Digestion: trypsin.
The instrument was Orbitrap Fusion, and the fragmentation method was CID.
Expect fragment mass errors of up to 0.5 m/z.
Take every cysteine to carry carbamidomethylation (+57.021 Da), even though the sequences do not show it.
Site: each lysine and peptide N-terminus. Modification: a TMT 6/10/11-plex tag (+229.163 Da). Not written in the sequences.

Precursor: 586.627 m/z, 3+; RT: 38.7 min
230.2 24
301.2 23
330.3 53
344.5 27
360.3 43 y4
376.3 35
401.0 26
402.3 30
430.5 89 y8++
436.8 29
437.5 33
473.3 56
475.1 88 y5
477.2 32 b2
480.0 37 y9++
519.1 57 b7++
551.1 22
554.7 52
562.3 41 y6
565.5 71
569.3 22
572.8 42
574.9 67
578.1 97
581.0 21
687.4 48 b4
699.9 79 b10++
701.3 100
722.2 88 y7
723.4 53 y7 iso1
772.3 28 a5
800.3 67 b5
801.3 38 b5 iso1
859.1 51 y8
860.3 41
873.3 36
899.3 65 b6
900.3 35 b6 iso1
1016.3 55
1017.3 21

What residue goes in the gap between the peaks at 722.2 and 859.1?
Gap 136.9: histidine (H), residue mass 137.1.

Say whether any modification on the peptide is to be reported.
No reportable modification.

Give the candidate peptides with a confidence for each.
SCPIIVHCSDGAGR [99%]

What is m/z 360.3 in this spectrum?
Ion y4 is the peak at m/z 360.3: the last 4 residues (GAGR), charge 1+.

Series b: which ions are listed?
b2, b4, b5, b6, b7 and b10.

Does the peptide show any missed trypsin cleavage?
It has none.

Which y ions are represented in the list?
y4, y5, y6, y7, y8 and y9.